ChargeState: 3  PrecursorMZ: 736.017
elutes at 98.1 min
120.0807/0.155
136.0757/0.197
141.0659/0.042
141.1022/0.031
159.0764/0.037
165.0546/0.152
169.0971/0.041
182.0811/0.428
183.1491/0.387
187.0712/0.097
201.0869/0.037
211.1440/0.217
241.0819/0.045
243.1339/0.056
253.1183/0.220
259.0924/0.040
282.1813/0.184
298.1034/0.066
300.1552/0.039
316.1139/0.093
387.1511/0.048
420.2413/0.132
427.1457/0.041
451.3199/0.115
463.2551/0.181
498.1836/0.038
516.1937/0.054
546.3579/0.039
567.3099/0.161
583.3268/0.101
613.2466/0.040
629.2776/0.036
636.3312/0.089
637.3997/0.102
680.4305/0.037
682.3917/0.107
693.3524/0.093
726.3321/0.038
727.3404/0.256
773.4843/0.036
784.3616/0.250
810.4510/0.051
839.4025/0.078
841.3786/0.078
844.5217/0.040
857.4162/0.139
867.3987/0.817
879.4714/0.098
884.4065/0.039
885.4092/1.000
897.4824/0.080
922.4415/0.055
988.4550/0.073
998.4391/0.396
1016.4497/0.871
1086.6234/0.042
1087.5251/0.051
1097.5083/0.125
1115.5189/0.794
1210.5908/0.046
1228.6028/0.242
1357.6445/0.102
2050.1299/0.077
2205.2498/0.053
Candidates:
#1 [+304.2071]-DFC[+57.0215]GTMVIEGEEAPIAY - almost certain, 99%
Share of listed intensity explained: 82% | Bond coverage: 12 of 16 | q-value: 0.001 | Source protein: Amine oxidase [flavin-containing] B (Maob, P19643) | Residues: 310-326 | Termini: one end was not made by the enzyme
Ions assigned: 182.0811 y1+; 253.1183 y2+; 463.2551 y4+; 420.2413 b1+; 567.3099 b2+; 727.3404 b3+; 784.3616 b4+; 885.4092 b5+; 1016.4497 b6+; 1115.5189 b7+; 1228.6028 b8+; 1357.6445 b9+; 867.3987 b5-H2O+; 998.4391 b6-H2O+; 1097.5083 b7-H2O+; 1210.5908 b8-H2O+; 857.4162 a5+; 988.4550 a6+; 1087.5251 a7+; 141.0659 internal-GT-H2O; 141.1022 internal-AP-CO; 159.0764 internal-GT; 169.0971 internal-AP; 183.1491 internal-PI-CO; 187.0712 internal-EG; 201.0869 internal-EA; 211.1440 internal-PI; 241.0819 internal-EE-H2O; 243.1339 internal-IE; 259.0924 internal-EE; 282.1813 internal-API; 298.1034 internal-EGE-H2O; 300.1552 internal-IEG; 316.1139 internal-EGE; 387.1511 internal-GEEA; 120.0807 immonium F; 136.0757 immonium Y

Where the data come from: Origin (species): Rattus norvegicus. The sample: material: hippocampus; time: young adult (8 weeks old at start); tmt mix: ethanol gavage and water gavage rats; fraction: 12. The protease used was trypsin. The mass spectrometer used for acquisition was Q Exactive HF.